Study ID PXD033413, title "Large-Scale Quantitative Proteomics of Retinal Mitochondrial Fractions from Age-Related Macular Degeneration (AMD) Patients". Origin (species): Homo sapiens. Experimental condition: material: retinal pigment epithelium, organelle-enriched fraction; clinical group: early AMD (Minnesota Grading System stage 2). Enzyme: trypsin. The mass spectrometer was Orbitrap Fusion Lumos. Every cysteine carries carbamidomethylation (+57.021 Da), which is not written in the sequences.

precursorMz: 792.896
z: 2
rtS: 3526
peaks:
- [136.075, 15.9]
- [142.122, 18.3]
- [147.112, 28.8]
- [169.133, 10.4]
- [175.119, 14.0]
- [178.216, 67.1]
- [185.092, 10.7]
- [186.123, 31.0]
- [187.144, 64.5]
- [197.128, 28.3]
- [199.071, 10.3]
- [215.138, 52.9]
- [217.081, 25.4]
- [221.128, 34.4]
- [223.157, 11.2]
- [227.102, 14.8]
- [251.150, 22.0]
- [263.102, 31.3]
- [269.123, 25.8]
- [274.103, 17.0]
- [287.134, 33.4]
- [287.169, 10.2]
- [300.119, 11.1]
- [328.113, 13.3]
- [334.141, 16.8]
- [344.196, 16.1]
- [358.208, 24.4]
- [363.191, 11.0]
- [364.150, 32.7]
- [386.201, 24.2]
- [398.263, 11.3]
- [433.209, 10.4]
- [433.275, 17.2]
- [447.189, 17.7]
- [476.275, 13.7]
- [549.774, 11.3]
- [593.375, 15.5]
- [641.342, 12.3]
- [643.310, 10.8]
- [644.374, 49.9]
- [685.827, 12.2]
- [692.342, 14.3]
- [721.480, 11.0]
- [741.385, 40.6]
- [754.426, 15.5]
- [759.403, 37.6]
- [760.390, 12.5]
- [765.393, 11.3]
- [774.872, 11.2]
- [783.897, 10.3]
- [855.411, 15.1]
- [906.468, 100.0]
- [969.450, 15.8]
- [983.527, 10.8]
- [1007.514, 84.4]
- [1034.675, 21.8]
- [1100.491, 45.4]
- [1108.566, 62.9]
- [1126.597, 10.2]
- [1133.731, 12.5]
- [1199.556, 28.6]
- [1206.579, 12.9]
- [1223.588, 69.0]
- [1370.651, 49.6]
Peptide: LTFDTTFS[Formyl]PNTGKK
How sure: good, 90%
Mods: formylation on S8
Elemental formula: C71H109N17O24
Protein match: Non-selective voltage-gated ion channel VDAC2 (VDAC2, P45880)
Location: 108-121
Species: Homo sapiens
Measured neutral mass: 1583.777 Da
Fragment annotation: 906.468 is y8; 1007.514 is y9; 1223.588 is y11; 187.144 is a2; 1108.566 is y10; 215.138 is b2; 644.374 is y6; 1370.651 is y12; 741.385 is y7-H2O; 759.403 is y7; 364.150 is internal TFD; 263.102 is internal FD; 186.123 is internal GK; 147.112 is y1; 197.128 is b2-H2O; 217.081 is internal DT; 433.275 is y4; 344.196 is b3-H2O; 1206.579 is y11-NH3; 685.827 is y12++; 783.897 is prec-H2O++; 199.071 is internal DT-H2O; 287.169 is internal TGK